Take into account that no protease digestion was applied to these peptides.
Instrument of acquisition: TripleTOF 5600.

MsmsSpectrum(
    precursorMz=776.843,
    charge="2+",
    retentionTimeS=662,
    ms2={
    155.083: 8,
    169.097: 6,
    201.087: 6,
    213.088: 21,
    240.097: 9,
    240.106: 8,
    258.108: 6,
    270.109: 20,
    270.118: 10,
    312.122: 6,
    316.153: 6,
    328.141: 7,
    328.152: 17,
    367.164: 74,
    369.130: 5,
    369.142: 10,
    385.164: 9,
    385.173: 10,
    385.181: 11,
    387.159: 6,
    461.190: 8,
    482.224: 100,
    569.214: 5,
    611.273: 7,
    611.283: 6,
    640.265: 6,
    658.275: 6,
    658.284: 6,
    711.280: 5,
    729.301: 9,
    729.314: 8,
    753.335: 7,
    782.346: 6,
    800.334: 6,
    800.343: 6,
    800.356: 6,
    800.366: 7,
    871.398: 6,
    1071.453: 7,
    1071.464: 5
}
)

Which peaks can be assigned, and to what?
y3 = 328.15 | y4 = 385.17 | y5 = 482.22 | y6 = 611.27 | y8 = 753.34 | b2 = 258.11 | b6 = 658.28 | b7 = 729.30 | b8 = 800.34 | b11 = 1071.46 | y2-H2O = 213.09 | y4-H2O = 367.16 | b2-H2O = 240.10 | b3-H2O = 369.14 | b5-H2O = 569.21 | b6-H2O = 640.27 | b8-H2O = 782.35 | internal PG = 155.08 | internal EA = 201.09 | internal GPD = 270.11

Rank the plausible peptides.
- EQEEAAAAAAEPGPDP | confident

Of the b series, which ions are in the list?
b2, b6, b7, b8 and b11.

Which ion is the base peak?
The ion y5 accounts for m/z 482.224: the last 5 residues (PGPDP), charge 1+.

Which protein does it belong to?
Actin-related protein 2/3 complex subunit 5-like protein (ARPC5L, Q9BPX5), residues 26 to 41.

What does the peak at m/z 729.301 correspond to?
Ion b7 is the peak at m/z 729.301: the first 7 residues (EQEEAAA), charge 1+.